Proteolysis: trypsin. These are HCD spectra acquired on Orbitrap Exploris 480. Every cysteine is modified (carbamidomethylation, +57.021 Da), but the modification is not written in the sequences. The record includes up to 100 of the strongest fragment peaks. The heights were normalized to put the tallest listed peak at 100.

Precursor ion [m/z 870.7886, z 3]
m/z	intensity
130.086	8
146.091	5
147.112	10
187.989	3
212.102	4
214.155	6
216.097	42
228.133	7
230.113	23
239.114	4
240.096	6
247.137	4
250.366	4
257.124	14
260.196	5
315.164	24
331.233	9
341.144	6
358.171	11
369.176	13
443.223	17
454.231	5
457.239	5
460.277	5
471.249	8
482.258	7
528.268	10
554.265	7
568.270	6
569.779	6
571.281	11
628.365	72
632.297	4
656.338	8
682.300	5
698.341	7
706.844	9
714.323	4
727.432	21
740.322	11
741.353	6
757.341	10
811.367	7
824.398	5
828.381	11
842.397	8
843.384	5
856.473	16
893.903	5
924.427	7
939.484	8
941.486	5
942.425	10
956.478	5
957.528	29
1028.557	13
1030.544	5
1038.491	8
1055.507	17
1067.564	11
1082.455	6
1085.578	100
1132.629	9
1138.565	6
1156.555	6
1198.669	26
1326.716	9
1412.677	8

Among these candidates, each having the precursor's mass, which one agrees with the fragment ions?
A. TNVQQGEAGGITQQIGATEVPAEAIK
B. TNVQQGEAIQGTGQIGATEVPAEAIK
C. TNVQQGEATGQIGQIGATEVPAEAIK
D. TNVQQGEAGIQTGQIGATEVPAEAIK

Candidate A: TNVQQGEAGGITQQIGATEVPAEAIK.

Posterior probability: 90%
What each peak is:
130.086: y1-17
147.112: y1
212.102: internal TQ-18
216.097: b2
228.133: internal VQ
230.113: internal TQ
257.124: internal QQ
260.196: y2
315.164: b3
331.233: y3
358.171: internal TQQ
369.176: internal PAEA
443.223: b4
460.277: y4
482.258: internal PAEAI
571.281: b5
628.365: y6
727.432: y7
740.322: b7-17
757.341: b7
828.381: b8
856.473: y8
942.425: b10
957.528: y9
1028.557: y10
1055.507: b11
1067.564: y11-18
1085.578: y11
1156.555: b12
1198.669: y12
1326.716: y13
1412.677: b14